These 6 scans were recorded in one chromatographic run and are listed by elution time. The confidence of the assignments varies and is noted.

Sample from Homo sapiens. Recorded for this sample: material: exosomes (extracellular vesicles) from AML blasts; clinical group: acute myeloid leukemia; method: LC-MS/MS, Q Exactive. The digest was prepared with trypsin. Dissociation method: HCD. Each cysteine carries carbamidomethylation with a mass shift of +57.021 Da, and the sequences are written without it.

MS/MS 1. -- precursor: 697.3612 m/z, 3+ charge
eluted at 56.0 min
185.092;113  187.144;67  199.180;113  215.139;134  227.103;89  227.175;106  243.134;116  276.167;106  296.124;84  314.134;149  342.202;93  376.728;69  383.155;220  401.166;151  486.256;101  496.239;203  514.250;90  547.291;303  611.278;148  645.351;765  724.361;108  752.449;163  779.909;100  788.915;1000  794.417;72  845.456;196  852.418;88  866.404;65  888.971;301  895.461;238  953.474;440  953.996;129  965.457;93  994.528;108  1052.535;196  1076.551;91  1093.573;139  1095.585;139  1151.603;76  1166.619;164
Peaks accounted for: b2 at 185.092; int(PE) at 227.103; b3-H2O at 296.124; b3 at 314.134; y6++ at 376.728; b4-H2O at 383.155; b4 at 401.166; a5 at 486.256; b5-H2O at 496.239; b5 at 514.250; y9++ at 547.291; y11++ at 645.351; y6 at 752.449; y13-H2O++ at 779.909; y13++ at 788.915; y14++ at 845.456; y15++ at 888.971; y9 at 1093.573
Top hit: SPESIWTPVPEDQVPRPR - highly likely, 90%
Mods: none
Intensity explained: 59%
Residues whose order the peaks leave open: S1-P2, W6-T7, P8-V9, P10-D12, Q13-R18

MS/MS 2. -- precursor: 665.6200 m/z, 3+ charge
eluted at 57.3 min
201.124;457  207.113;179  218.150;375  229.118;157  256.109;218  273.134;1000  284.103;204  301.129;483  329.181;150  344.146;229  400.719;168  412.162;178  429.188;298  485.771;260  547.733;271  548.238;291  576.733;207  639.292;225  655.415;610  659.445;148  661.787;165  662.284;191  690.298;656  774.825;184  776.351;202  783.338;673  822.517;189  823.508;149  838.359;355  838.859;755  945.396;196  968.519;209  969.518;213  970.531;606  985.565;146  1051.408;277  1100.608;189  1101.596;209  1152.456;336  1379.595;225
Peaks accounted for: y2-NH3 at 201.124; y2 at 218.150; a2 at 273.134; b2-NH3 at 284.103; b2 at 301.129; y3-H2O at 329.181; b3-NH3 at 412.162; b3 at 429.188; y9++ at 576.733; y5 at 639.292; y11++ at 661.787; y11++ isotope at 662.284; y12++ at 690.298; y13-NH3++ at 774.825; y6 at 776.351; y13++ at 783.338; y14-H2O++ at 838.359; y14-NH3++ at 838.859; y8 at 1051.408; y9 at 1152.456; y12 at 1379.595
Top hit: NWQWGGLTCDHYEEAK via the M+1 peak - highly likely, 85%
Mods: only the fixed ones
Intensity explained: 62%
Residues whose order the peaks leave open: N1-W2, G6-L7, C9-D10, Y12-E14, A15-K16

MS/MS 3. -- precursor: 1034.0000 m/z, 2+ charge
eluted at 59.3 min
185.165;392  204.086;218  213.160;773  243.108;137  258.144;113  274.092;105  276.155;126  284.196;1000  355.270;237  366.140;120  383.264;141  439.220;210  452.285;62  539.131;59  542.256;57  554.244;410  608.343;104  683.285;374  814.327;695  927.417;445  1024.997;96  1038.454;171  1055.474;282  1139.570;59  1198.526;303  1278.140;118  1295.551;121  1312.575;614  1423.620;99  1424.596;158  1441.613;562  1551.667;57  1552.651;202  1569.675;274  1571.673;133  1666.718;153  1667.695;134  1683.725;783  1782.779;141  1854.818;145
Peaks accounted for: a2 at 185.165; b2 at 213.160; int(NQ) at 243.108; y2-H2O at 258.144; y2 at 276.155; b3 at 284.196; a4 at 355.270; b4 at 383.264; y3 at 439.220; b6-NH3 at 608.343; prec-NH3++ at 1024.997; y13-NH3 at 1666.718
Top hit: VLAVNQENEKLMEEYEK via the M+1 peak - more likely than not, 70% or VLAVNQ[Deamidated]ENEKLMEEYEK - less likely, 5% or VLAVNQEN[Deamidated]EKLMEEYEK - less likely, 5%

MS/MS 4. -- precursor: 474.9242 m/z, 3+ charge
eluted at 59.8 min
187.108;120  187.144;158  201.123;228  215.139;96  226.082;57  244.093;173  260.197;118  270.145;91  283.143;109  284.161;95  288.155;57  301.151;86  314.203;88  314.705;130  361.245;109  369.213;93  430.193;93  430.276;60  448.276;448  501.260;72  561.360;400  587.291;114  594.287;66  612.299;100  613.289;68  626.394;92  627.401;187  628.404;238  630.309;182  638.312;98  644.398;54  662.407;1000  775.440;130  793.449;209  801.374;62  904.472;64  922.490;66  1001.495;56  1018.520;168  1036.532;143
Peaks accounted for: int(SV) at 187.108; int(TL-CO) at 187.144; b2 at 201.123; int(TL) at 215.139; int(NE-H2O) at 226.082; int(NE) at 244.093; y2 at 260.197; b3-H2O at 270.145; b3 at 288.155; int(SVN) at 301.151; y3 at 361.245; b4-H2O at 369.213; int(SVNE) at 430.193; y4 at 448.276; y5 at 561.360; b6-H2O at 612.299; b6-NH3 at 613.289; b6 at 630.309; y6-H2O at 644.398; y6 at 662.407; y7-H2O at 775.440; y7 at 793.449; y8-H2O at 904.472; y8 at 922.490; y9-H2O at 1018.520; y9 at 1036.532
Top hit: SLSVNEMTLSTLK - almost certain, 99%
Mods: none
Intensity explained: 75%
Residues whose order the peaks leave open: S1-L2, L12-K13

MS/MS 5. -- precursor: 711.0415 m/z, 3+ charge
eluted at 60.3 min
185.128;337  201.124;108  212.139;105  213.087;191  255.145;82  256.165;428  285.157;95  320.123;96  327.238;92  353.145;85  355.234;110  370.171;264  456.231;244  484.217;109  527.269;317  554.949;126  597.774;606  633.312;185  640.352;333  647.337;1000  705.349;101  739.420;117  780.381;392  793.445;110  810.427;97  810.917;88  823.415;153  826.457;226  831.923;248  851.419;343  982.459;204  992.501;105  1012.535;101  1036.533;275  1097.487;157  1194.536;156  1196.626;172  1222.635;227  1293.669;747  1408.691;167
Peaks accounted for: b2 at 185.128; int(DP) at 213.087; int(PR[Deamidated]) at 255.145; b3 at 256.165; int(AVN) at 285.157; a4 at 327.238; b4 at 355.234; int(PR[Deamidated]D) at 370.171; y4 at 456.231; int(NPR[Deamidated]D) at 484.217; y5 at 527.269; y6 at 640.352; y12++ at 647.337; y7 at 739.420; y15-NH3++ at 823.415; y8 at 826.457; y15++ at 831.923; y9 at 1012.535; y11 at 1196.626; y12 at 1293.669; y13 at 1408.691
Top hit: ALAVNPR[Deamidated]DPPSWSVLAGHSR - highly likely, 90% or ALAVN[Deamidated]PRDPPSWSVLAGHSR - less likely, 5%
These differ only in where the modification sits.
Mods: citrullination on R7
Intensity explained: 61%
Residues whose order the peaks leave open: A1-L2, P6-R7, P10-S11, G17-R20

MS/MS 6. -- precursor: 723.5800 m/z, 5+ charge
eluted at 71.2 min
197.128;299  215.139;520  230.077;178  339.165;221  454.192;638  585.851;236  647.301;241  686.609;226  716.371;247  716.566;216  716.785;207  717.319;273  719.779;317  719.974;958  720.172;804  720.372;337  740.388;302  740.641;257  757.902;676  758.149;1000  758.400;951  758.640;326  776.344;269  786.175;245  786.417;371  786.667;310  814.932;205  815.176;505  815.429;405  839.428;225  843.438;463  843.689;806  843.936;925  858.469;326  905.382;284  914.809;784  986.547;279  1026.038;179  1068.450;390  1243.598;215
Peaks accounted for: a2 at 215.139; b3-H2O at 339.165; b4-H2O at 454.192; y10++ at 585.851; prec-H2O^5 at 719.779; prec-NH3^5 at 719.974; prec-NH3^5 isotope at 720.172; prec-NH3^5 2nd isotope at 720.372; y7 at 858.469; y23+++ at 914.809; y8 at 986.547; y17++ at 1026.038
Top hit: ELNDIASKPSQEHIFKVEDFDALKDIQNQLK via the M+1 peak - about even, 55%